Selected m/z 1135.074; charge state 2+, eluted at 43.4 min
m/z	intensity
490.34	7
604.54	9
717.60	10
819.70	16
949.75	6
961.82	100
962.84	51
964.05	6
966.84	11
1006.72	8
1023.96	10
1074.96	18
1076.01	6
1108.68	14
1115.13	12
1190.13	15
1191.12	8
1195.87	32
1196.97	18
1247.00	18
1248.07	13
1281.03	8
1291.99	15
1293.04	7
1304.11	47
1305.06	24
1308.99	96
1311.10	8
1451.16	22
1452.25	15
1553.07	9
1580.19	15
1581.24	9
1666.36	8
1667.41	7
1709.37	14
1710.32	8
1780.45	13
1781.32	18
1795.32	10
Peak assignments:
  604.54 y(6)
  819.70 b(7)
  949.75 b(8)-NH3
  961.82 y(9)
  962.84 y(9) M+1
  966.84 b(8)
  1023.96 b(9)
  1074.96 y(10)
  1076.01 y(10) M+1
  1190.13 y(11)
  1191.12 y(11) M+1
  1195.87 b(11)
  1196.97 b(11) M+1
  1247.00 y(12)
  1248.07 y(12) M+1
  1281.03 a(12)
  1291.99 b(12)-NH3
  1293.04 b(12)-NH3 M+1
  1304.11 y(13)
  1305.06 y(13) M+1
  1308.99 b(12)
  1451.16 y(14)
  1452.25 y(14) M+1
  1553.07 b(14)
  1580.19 y(15)
  1581.24 y(15) M+1
  1795.32 b(16)
First choice: [+57.0215]-YGLVAEEFGGDIPFIEGSAIK (0.65); another sequence or form (0.35)
Neutral mass: 2268.133 Da

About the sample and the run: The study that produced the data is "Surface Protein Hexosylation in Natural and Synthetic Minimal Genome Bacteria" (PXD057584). Organisms in this study: Mycoplasmoides genitalium G37 and Mycoplasma mycoides subsp. capri str. GM12. Stationary-phase cells grown in SP4 with maltose, PBS-washed, osmotically lysed, membranes pelleted at 36,000 x g; Rapigest, reduction/alkylation, trypsin/Lys-C digest, C18 cleanup; nanoLC C18 on Orbitrap Velos Pro, top-18 CID DDA. The sample: strain: JCVI-Syn3A; material: membrane-enriched cell fraction; genotype: synthetic minimal genome; medium: SP4 medium with 3 mg/mL maltose; time: stationary phase; extract: trypsin/Lys-C digest, C18 cleanup. Proteolytic enzyme: trypsin. Instrument | LTQ Orbitrap Velos Pro. The fragment scans are low resolution (about ±0.5 m/z).